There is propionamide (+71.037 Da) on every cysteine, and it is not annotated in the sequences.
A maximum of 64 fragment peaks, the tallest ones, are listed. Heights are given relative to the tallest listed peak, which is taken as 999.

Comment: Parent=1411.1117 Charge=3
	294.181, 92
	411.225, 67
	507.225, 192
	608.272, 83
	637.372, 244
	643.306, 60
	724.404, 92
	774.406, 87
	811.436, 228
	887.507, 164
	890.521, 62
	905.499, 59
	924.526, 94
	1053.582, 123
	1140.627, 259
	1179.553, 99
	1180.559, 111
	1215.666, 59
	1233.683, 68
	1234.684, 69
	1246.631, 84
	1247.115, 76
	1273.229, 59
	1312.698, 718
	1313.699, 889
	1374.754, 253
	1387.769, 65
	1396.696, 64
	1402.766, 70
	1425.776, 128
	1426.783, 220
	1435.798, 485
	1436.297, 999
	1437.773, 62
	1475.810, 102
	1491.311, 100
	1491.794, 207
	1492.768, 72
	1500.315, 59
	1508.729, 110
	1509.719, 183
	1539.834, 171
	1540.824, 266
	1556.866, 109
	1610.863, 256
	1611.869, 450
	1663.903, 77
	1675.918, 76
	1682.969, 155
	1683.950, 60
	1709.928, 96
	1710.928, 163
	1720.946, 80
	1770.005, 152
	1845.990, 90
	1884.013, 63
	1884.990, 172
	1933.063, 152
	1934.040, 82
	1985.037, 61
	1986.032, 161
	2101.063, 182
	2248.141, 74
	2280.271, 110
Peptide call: DLSILSYLSQLQPPMPKPLSPLHSLTPYQVPFNAVALR
Confidence: tentative
Precursor neutral mass: 4230.313 Da
Labelled peaks: b4-H2O+ at 411.225, b7-H2O+ at 774.406, y8+ at 887.507, b8+ at 905.499, b11-H2O+ at 1215.666, b11+ at 1233.683, b11+ iso1 at 1234.684, y23++ at 1273.229, b24-NH3++ at 1313.699, y12+ at 1374.754, y26-H2O++ at 1426.783, y26++ at 1435.798, y26++ iso1 at 1436.297, y13+ at 1475.810, y27-NH3++ at 1491.311, y29-NH3++ at 1611.869, y30++ at 1663.903, y15+ at 1675.918

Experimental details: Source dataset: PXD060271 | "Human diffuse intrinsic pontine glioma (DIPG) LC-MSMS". The sample was taken from Homo sapiens. Protease for the digest: trypsin. The fragmentation method was HCD, and the measurements were made on Q Exactive HF.